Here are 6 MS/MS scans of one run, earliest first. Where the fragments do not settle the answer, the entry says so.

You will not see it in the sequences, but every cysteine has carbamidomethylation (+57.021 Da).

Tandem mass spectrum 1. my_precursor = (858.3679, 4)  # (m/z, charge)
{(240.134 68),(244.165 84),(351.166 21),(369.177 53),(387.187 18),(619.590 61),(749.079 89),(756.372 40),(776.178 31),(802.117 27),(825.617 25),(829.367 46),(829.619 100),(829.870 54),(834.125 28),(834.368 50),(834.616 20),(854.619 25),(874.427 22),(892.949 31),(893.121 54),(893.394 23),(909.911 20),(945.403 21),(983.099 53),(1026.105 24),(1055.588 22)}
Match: unknown

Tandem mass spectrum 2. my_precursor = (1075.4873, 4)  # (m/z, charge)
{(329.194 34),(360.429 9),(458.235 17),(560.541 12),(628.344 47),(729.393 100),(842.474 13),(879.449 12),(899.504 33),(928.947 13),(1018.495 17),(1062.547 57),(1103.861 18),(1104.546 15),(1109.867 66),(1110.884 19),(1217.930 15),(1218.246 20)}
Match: unidentified

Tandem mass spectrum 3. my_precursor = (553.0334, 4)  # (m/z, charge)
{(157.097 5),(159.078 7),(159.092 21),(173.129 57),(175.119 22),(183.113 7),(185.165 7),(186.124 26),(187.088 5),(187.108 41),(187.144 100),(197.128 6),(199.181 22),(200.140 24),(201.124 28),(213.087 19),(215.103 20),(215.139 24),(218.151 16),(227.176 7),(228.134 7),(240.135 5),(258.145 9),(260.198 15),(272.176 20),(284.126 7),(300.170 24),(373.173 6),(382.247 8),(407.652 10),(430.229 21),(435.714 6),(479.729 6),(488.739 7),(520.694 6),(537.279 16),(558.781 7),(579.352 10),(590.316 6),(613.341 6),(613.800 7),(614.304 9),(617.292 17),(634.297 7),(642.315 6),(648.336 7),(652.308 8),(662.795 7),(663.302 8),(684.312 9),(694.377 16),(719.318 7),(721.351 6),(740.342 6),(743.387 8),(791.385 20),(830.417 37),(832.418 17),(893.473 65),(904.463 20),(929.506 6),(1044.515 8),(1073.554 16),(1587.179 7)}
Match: unassigned

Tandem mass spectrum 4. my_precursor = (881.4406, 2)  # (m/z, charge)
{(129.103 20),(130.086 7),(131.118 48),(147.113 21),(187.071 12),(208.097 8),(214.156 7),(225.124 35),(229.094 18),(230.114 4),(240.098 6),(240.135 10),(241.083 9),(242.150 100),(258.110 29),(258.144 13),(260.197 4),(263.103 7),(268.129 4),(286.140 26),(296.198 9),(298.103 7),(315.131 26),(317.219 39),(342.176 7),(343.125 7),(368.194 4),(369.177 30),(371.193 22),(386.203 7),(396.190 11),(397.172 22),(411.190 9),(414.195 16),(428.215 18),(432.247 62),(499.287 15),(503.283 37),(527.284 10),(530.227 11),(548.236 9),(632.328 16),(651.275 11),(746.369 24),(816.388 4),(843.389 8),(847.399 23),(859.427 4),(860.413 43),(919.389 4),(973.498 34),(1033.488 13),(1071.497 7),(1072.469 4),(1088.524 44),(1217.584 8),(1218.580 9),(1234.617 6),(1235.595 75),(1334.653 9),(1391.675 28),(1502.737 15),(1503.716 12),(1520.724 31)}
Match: unknown

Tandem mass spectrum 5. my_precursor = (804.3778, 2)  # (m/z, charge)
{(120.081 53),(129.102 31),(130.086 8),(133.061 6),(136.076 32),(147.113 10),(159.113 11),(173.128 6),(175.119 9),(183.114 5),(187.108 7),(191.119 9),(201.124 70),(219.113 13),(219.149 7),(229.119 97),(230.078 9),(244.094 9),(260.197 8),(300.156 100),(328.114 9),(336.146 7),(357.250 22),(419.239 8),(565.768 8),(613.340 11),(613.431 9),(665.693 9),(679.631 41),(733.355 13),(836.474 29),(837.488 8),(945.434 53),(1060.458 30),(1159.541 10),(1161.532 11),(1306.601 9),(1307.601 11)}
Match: no reliable match

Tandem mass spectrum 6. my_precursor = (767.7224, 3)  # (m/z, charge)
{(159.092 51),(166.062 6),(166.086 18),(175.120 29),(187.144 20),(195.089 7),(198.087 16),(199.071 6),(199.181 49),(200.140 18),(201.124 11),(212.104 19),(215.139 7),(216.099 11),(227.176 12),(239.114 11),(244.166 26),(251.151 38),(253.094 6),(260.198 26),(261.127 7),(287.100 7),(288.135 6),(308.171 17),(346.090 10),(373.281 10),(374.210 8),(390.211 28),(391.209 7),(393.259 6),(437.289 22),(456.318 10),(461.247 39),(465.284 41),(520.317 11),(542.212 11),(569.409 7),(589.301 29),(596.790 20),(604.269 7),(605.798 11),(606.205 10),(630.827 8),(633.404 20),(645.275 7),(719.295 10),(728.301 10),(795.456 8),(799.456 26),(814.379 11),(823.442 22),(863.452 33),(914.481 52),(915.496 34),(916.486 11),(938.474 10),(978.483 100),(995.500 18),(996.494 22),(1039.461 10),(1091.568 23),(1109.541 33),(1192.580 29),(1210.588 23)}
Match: not identified

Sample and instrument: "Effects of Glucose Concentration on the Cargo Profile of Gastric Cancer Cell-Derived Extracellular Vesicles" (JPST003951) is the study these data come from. The sample material stems from Mus musculus. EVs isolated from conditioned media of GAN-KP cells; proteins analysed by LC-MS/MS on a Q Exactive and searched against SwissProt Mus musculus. Experimental condition: strain: GAN-KP gastric cancer cells; material: extracellular vesicles from conditioned medium. Digested with trypsin. MS/MS acquired on Q Exactive.